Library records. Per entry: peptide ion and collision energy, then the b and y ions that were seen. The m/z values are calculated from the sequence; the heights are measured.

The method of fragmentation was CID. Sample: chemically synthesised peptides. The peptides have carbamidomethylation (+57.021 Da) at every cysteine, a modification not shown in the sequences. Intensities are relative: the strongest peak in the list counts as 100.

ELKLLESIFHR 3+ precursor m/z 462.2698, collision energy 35
x=175.119 y=33 (y1)
x=230.127 y=50 (y3^2)
x=286.669 y=33 (y4^2)
x=312.178 y=50 (y2)
x=330.185 y=100 (y5^2)
x=451.248 y=17 (y7^2)
x=459.246 y=83 (y3)
x=507.790 y=17 (y8^2)
x=571.838 y=17 (y9^2)
x=572.330 y=50 (y4)
x=659.362 y=33 (y5)

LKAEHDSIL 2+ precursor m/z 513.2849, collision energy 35
x=242.186 y=5 (b2)
x=245.186 y=3 (y2)
x=313.223 y=1 (b3)
x=347.680 y=2 (b6^2)
x=357.177 y=3 (y6^2)
x=391.196 y=12 (b7^2)
x=442.266 y=9 (b4)
x=447.245 y=5 (y4)
x=447.738 y=100 (b8^2)
x=456.743 y=16 (y8^2)
x=579.325 y=8 (b5)
x=584.304 y=6 (y5)
x=694.352 y=9 (b6)
x=713.346 y=4 (y6)
x=781.384 y=12 (b7)
x=784.384 y=20 (y7)
x=894.468 y=14 (b8)
x=912.479 y=2 (y8)

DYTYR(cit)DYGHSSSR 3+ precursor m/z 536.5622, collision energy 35
x=279.098 y=19 (b2)
x=287.141 y=2 (y5^2)
x=315.651 y=3 (y6^2)
x=380.145 y=11 (b3)
x=397.183 y=27 (y7^2)
x=436.215 y=3 (y4)
x=454.696 y=15 (y8^2)
x=489.696 y=3 (b7^2)
x=518.206 y=10 (b8^2)
x=586.736 y=1 (b9^2)
x=614.771 y=55 (y10^2)
x=630.295 y=1 (y6)
x=665.295 y=100 (y11^2)
x=673.768 y=2 (b11^2)
x=700.294 y=5 (b5)
x=746.826 y=1 (y12^2)
x=793.359 y=2 (y7)
x=815.321 y=1 (b6)
x=908.386 y=2 (y8)

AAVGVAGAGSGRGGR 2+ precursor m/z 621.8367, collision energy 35
x=242.150 y=8 (b3)
x=289.162 y=25 (y3)
x=299.171 y=71 (b4)
x=323.673 y=4 (y7^2)
x=359.191 y=6 (y8^2)
x=387.702 y=25 (y9^2)
x=398.240 y=25 (b5)
x=423.220 y=35 (y10^2)
x=445.263 y=4 (y4)
x=469.277 y=13 (b6)
x=472.755 y=25 (y11^2)
x=501.265 y=90 (y12^2)
x=502.284 y=8 (y5)
x=506.270 y=2 (b13^2)
x=526.298 y=10 (b7)
x=534.781 y=4 (b14^2)
x=550.800 y=100 (y13^2)
x=586.318 y=60 (y14^2)
x=589.316 y=42 (y6)
x=597.336 y=37 (b8)
x=646.338 y=35 (y7)
x=654.357 y=4 (b9)
x=717.375 y=17 (y8)
x=741.389 y=4 (b10)
x=774.397 y=62 (y9)
x=845.434 y=87 (y10)
x=944.502 y=10 (y11)
x=954.512 y=38 (b12)
x=1001.523 y=23 (y12)
x=1011.533 y=4 (b13)
x=1068.554 y=38 (b14)
x=1100.592 y=2 (y13)

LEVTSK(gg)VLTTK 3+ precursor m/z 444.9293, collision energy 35
x=147.113 y=1 (y1)
x=231.650 y=1 (y4^2)
x=243.134 y=37 (b2)
x=248.160 y=5 (y2)
x=281.184 y=2 (y5^2)
x=342.202 y=12 (b3)
x=349.208 y=28 (y3)
x=386.714 y=5 (b6^2)
x=402.253 y=8 (y6^2)
x=436.248 y=9 (b7^2)
x=462.292 y=34 (y4)
x=492.790 y=4 (b8^2)
x=496.293 y=22 (y8^2)
x=530.282 y=6 (b5)
x=543.314 y=3 (b9^2)
x=545.827 y=100 (y9^2)
x=561.361 y=24 (y5)
x=610.348 y=30 (y10^2)
x=772.420 y=3 (b6)
x=871.488 y=3 (b7)
x=890.531 y=2 (y7)

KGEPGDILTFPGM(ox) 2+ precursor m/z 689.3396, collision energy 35
x=223.075 y=3 (y2)
x=315.166 y=4 (b3)
x=320.127 y=59 (y3)
x=467.196 y=18 (y4)
x=568.244 y=8 (y5)
x=578.306 y=4 (b11^2)
x=584.267 y=3 (b6)
x=681.328 y=14 (y6)
x=697.352 y=12 (b7)
x=794.412 y=3 (y7)
x=810.436 y=14 (b8)
x=911.483 y=19 (b9)
x=1058.552 y=100 (b10)
x=1063.513 y=10 (y10)
x=1212.626 y=4 (b12)